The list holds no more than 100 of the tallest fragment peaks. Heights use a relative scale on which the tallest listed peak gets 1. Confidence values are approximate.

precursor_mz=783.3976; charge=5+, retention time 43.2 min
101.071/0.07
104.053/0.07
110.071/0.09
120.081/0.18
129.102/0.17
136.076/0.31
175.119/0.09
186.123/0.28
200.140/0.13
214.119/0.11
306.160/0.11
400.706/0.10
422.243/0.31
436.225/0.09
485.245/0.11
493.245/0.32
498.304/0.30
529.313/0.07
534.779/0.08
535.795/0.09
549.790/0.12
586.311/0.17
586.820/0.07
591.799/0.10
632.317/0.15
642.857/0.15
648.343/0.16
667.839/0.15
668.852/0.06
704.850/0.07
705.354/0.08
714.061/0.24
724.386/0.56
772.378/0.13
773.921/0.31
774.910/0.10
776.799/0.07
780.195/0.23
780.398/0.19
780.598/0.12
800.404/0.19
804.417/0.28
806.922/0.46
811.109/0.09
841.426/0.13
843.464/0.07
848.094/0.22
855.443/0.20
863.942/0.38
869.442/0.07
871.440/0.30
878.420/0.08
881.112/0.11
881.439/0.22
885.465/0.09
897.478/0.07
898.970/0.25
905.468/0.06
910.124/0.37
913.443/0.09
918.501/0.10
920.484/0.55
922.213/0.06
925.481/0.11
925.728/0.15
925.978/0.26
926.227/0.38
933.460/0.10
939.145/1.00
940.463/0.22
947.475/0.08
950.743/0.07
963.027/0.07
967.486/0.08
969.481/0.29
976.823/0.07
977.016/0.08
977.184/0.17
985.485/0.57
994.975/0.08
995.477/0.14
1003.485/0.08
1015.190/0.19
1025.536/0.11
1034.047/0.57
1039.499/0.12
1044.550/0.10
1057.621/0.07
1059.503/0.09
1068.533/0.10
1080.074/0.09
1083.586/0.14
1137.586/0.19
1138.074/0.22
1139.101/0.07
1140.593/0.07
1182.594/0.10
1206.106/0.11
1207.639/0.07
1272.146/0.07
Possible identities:
* NVDRFPAANISSVMHDAYKSYVYIVNDQGVVERR (very high)
Calculated mass: 3911.9377 Da | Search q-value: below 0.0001 | Stretches of unproven order: N1-V2, D3-R4, P6-A7, V25-D27, Q28-R33
What each peak is:
* 175.119 = y1
* 843.464 = y7
* 422.243 = y7^2
* 586.311 = y10^2
* 642.857 = y11^2
* 724.386 = y12^2
* 773.921 = y13^2
* 855.443 = y14^2
* 898.970 = y15^2
* 963.027 = y16^2
* 1044.550 = y17^2
* 1080.074 = y18^2
* 1137.586 = y19^2
* 1206.106 = y20^2
* 804.417 = y20^3
* 848.094 = y21^3
* 881.112 = y22^3
* 910.124 = y23^3
* 939.145 = y24^3
* 976.823 = y25^3
* 214.119 = b2
* 485.245 = b4
* 632.317 = b5
* 800.404 = b7
* 400.706 = b7^2
* 871.440 = b8
* 436.225 = b8^2
* 985.485 = b9
* 493.245 = b9^2
* 549.790 = b10^2
* 913.443 = b17^2
* 994.975 = b18^2
* 967.486 = b9-H2O
* 186.123 = a2
* 101.071 = Q immonium
* 104.053 = M immonium
* 110.071 = H immonium
* 120.081 = F immonium
* 136.076 = Y immonium
* 881.439 = y22^3 isotope
* 995.477 = b18^2 isotope

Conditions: Sample source (organism): Akkermansia muciniphila ATCC BAA-835. Sample details: strain: MucT (ATCC BAA-835); material: cells; medium: basal medium; treatment: vehicle control; time: 12 h. Proteolysis: trypsin. Instrument: Orbitrap Exploris 480, HCD.